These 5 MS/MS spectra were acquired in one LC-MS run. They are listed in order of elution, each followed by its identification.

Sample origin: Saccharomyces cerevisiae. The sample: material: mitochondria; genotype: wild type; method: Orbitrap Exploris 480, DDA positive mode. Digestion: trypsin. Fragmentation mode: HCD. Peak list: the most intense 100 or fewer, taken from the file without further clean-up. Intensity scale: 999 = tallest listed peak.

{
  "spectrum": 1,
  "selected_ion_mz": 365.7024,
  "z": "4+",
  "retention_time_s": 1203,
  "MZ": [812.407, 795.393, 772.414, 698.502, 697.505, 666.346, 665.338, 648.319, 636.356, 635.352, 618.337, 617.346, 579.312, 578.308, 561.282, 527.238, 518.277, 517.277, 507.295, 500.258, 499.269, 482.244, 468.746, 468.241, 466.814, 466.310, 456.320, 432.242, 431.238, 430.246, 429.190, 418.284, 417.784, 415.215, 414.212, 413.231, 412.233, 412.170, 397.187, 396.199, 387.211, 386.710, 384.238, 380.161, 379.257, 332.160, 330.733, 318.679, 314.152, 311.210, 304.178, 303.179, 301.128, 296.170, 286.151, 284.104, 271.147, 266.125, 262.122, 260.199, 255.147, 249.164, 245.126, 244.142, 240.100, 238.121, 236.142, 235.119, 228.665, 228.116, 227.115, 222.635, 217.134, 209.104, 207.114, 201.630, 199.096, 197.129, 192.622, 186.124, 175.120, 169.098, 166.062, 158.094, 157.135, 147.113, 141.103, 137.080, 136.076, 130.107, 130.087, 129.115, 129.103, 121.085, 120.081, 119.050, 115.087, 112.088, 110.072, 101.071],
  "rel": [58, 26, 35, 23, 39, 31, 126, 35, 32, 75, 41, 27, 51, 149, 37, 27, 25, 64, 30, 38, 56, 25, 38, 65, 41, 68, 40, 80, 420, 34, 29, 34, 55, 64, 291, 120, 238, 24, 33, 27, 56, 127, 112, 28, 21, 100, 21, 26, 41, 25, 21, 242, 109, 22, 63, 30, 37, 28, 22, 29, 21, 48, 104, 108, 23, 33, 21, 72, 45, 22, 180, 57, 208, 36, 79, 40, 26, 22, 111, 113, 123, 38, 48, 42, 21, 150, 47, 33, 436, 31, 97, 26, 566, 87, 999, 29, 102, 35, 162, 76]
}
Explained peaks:
Imm-Q	101.07
Imm-H	110.07
Imm-R-NH3	112.09
Imm-F	120.08
Imm-F 13C	121.09
y1-H2O	129.10
Imm-R	129.12
y1-NH3	130.09
y1-H2O 13C	130.11
Imm-Y	136.08
Imm-Y 13C	137.08
y1	147.11
b2-NH3	227.12
b2-NH3 13C	228.12
b2	244.14
a4	384.24
y6++	386.71
y6++ 13C	387.21
b4	412.23
internal IYH	414.21
internal IYH 13C	415.22
internal YHQ	429.19
y7++	468.24
y7++ 13C	468.75
y4	507.30
internal HQFN	527.24
y5	635.35
y5 13C	636.36
y6	772.41
Peptide call: SRPAIYHQFNVK [secure]
Bonds covered: 7 of 11
Likely co-fragmented peptide: GKPFSFQQR, charge 3, m/z 365.53; its peaks: y1 175.12, b2 186.12, y2 303.18, b4 430.25, y3 431.24, b5 517.28, y4 578.31, y5 665.34, y6 812.41

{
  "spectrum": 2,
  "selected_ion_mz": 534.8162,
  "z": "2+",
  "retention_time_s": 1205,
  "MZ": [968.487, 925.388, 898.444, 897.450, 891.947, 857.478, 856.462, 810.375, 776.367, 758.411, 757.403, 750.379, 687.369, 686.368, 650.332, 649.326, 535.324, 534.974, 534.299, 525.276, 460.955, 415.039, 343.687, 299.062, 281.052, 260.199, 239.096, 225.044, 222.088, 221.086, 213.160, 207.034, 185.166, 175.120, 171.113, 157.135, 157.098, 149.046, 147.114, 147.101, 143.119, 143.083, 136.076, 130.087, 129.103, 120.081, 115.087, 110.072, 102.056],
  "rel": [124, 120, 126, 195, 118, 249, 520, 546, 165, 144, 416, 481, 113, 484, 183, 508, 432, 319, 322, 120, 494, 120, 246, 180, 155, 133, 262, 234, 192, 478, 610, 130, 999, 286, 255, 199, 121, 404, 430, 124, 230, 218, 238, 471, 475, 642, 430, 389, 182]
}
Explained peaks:
Imm-H	110.07
Imm-F	120.08
y1-H2O	129.10
y1-NH3	130.09
y1	147.11
a2	185.17
b2	213.16
y6++	343.69
y6	686.37
y6 13C	687.37
y7	757.40
y7 13C	758.41
y8	856.46
Peptide call: VIVAPASHFK [probable]
Bonds covered: 4 of 9
Likely co-fragmented peptide: VAFTGSTATGR, charge 2, m/z 534.28; its peaks: b2 171.11, y1 175.12, y7 649.33, y8 750.38, y9 897.45, y10 968.49

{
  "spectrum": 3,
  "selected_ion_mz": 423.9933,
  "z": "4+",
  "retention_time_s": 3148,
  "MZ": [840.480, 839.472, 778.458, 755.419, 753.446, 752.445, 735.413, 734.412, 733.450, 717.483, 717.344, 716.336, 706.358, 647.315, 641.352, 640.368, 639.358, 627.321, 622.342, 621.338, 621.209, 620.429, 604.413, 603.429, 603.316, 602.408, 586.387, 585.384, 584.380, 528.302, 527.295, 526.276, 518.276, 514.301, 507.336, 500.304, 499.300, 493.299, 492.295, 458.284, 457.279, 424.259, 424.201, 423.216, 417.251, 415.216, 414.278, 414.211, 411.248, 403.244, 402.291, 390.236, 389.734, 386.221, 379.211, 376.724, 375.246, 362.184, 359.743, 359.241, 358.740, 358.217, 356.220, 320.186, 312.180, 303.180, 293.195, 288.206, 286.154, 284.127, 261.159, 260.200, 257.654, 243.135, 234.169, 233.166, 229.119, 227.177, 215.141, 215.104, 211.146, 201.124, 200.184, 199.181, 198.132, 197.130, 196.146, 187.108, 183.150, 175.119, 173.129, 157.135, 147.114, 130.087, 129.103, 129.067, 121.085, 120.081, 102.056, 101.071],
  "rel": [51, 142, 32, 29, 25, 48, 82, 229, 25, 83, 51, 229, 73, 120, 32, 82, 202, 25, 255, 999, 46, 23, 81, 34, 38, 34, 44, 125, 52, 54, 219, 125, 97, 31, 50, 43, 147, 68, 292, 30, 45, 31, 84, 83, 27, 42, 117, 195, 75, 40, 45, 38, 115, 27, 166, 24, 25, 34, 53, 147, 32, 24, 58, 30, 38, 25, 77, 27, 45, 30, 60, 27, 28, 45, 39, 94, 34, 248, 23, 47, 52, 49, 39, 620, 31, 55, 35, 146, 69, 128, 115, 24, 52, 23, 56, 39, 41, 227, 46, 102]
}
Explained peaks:
Imm-Q	101.07
Imm-E	102.06
y1	175.12
b2	286.15
y2	312.18
y5++	320.19
y6++	376.72
a3	386.22
y3	411.25
b3	414.21
b3 13C	415.22
a4	499.30
a4 13C	500.30
y9-H2O++	518.28
y4	526.28
b4	527.30
b4 13C	528.30
y5-H2O	621.34
y5-H2O 13C	622.34
y5	639.36
y6	752.45
y6 13C	753.45
b6	755.42
y7	839.47
y7 13C	840.48
Peptide call: REQLLDVSLLDVHR [secure]
Bonds covered: 11 of 13

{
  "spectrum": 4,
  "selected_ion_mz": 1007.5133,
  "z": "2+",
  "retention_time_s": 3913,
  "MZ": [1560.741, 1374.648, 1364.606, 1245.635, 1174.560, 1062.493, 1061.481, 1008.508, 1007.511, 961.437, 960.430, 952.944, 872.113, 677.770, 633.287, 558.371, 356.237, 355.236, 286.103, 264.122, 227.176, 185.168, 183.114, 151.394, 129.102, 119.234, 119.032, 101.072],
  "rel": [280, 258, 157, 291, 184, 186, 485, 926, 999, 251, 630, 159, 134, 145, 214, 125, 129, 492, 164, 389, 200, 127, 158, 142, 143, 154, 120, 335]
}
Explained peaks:
Imm-Q	101.07
y1-H2O	129.10
b2	227.18
b3	355.24
b3 13C	356.24
y6	633.29
y9	960.43
y9 13C	961.44
prec++	1007.51
y10	1061.48
y10 13C	1062.49
y11	1174.56
y13	1374.65
y14	1560.74
Peptide call: LLQVWEAITPTEGEGQDK [probable]
Bonds covered: 8 of 17

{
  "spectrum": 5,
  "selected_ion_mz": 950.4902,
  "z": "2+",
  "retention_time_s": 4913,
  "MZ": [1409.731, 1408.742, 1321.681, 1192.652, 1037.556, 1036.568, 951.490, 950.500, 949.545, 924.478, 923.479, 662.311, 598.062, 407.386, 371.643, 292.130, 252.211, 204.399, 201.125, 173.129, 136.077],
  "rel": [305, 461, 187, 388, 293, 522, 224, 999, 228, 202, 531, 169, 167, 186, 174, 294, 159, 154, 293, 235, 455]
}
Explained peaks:
Imm-Y	136.08
a2	173.13
b2	201.13
internal YQ	292.13
y9	923.48
y9 13C	924.48
y10	1036.57
y12	1192.65
y13	1321.68
y14	1408.74
Peptide call: TVYQSEGVLGFFSGVGPR [probable]
Bonds covered: 6 of 17